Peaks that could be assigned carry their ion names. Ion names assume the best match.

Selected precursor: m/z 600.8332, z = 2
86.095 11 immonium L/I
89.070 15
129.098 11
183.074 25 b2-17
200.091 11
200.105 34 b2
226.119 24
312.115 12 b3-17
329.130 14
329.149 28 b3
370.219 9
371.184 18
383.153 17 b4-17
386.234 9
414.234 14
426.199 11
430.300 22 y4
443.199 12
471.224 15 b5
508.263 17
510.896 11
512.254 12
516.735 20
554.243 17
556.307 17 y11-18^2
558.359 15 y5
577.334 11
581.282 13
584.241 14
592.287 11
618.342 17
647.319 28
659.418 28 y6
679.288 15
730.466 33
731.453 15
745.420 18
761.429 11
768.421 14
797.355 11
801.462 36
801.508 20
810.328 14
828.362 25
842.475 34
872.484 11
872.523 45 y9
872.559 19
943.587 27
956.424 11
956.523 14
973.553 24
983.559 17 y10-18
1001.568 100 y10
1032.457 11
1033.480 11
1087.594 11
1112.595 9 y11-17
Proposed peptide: AQEAAATQLGLK
Estimated probability: 99%
Modified residues: none
Error: +0.7 ppm
Protein's organism: Homo sapiens
Precursor neutral mass: 1199.652 Da
Stretches of unproven order: A1-Q2, L9-K12

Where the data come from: This sample is of Homo sapiens origin. Recorded for this sample: material: induced pluripotent stem cells; strain: 32R1-P32. Digestion was done with trypsin. Instrument: TripleTOF 5600.